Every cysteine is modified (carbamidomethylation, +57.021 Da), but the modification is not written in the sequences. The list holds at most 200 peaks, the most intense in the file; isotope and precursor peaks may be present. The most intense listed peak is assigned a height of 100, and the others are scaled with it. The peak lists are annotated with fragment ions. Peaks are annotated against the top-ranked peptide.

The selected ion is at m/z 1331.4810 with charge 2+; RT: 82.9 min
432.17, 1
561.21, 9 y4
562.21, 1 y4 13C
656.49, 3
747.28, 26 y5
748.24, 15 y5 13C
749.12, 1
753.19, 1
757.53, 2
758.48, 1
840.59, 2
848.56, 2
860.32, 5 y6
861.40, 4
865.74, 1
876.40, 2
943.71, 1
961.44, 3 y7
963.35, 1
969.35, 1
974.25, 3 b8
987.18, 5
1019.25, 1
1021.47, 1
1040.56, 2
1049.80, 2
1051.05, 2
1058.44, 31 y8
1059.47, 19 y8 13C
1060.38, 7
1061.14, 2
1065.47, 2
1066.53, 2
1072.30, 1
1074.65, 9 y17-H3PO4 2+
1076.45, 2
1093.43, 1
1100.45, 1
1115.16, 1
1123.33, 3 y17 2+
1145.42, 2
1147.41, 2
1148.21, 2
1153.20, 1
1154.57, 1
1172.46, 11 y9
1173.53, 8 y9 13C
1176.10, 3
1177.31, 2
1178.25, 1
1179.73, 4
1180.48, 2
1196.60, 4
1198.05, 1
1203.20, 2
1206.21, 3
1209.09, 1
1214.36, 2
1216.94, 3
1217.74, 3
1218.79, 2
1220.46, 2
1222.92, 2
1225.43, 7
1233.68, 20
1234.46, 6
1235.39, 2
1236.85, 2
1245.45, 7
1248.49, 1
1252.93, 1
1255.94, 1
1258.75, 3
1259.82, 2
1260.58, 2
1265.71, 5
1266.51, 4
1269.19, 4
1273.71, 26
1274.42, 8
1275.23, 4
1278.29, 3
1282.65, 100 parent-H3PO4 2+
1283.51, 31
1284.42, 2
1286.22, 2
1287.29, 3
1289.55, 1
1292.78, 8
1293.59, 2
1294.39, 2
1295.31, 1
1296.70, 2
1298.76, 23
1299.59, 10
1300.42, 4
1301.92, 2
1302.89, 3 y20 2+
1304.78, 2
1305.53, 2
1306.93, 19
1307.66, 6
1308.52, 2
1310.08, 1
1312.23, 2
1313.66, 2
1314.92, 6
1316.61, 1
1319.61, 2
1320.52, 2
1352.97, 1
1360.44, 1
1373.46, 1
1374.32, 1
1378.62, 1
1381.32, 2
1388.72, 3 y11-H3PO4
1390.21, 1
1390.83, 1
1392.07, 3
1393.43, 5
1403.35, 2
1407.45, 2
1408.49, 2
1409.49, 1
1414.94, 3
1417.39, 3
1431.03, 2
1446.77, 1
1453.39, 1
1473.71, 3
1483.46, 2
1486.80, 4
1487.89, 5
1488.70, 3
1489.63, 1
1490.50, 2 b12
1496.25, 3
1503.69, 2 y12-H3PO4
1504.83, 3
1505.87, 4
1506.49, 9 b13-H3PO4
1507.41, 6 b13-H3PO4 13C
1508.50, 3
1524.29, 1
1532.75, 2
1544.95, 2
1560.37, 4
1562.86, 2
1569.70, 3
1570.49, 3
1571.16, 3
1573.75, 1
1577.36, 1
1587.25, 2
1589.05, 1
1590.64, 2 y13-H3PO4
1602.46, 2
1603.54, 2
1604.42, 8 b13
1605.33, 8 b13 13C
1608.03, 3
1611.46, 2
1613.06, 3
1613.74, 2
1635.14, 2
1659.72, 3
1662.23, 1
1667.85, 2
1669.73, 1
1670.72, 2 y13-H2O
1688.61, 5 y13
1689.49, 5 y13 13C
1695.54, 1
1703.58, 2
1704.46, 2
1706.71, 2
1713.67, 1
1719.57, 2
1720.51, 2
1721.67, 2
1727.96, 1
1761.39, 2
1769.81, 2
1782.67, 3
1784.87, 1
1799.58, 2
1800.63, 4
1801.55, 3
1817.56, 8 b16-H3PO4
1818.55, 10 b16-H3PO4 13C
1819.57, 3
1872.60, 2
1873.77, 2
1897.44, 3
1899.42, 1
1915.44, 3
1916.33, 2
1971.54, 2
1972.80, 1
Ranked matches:
- GDEDFQS[Phospho]DSDS[Phospho]FNPTLWEEQR (very likely, 90%)
- GDEDFQSDS[Phospho]DS[Phospho]FNPTLWEEQR (long shot, 5%)
Mods: phosphorylation on S7 and phosphorylation on S11; Share of listed intensity explained: 38%; Cleavages seen: 9 of 20; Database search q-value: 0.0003; Taxon: Mus musculus; Order not shown by the fragments: D2-D4, F5-D8, S9-F12, E18-R21

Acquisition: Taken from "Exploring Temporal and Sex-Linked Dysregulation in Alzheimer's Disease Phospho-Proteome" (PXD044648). Sample origin: Mus musculus. Experimental condition: material: hippocampus; time: 9 months of age; extract: TiO2-enriched phosphopeptides. Proteins were cut into peptides with trypsin. For these measurements the instrument was LTQ Orbitrap Elite and fragmentation was done by CID. Fragments were measured at unit resolution, so match them within 0.5 m/z.